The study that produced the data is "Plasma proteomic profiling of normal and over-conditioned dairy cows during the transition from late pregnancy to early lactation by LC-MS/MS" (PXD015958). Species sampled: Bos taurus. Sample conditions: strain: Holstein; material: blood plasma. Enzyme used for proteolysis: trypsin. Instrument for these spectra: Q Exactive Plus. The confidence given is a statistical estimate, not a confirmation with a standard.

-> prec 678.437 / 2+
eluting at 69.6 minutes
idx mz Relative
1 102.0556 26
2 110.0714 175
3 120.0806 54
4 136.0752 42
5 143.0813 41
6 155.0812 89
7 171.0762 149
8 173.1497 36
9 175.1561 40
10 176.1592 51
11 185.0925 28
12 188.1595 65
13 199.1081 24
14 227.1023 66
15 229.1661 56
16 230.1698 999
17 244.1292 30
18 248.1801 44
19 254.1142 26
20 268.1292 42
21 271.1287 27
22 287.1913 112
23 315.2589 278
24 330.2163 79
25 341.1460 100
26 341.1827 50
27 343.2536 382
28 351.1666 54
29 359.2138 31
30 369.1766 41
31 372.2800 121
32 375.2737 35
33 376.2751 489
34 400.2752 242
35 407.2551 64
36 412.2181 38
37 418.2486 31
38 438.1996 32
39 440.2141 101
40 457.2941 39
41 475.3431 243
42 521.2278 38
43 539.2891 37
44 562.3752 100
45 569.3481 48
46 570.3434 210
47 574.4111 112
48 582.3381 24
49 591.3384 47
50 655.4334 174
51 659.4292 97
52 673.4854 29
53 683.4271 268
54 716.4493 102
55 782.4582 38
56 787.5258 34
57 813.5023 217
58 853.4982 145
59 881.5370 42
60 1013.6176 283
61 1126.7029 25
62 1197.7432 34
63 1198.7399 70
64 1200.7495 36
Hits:
1. [TMT6plex]-LPENVVVK[TMT6plex] [0.99]
Modified residues: a TMT 6/10/11-plex tag on the N-terminus and a TMT 6/10/11-plex tag on K8
Chemical formula: C57[13C]8H112N12[15N]2O16
Monoisotopic mass: 1354.8590 Da
Backbone bonds with an ion: 6 of 7
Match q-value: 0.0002
Observed mass: 1354.859 Da
Interpreted peaks: {"immonium E": 102.0556, "intact tag": 230.1698, "a1": 315.2589, "internal-PEN": 341.1460, "b1": 343.2536, "y1": 376.2751, "internal-PENV": 440.2141, "y2": 475.3431, "b3": 569.3481, "y3": 574.4111, "y4": 673.4854, "b5": 782.4582, "y5": 787.5258, "y7": 1013.6176}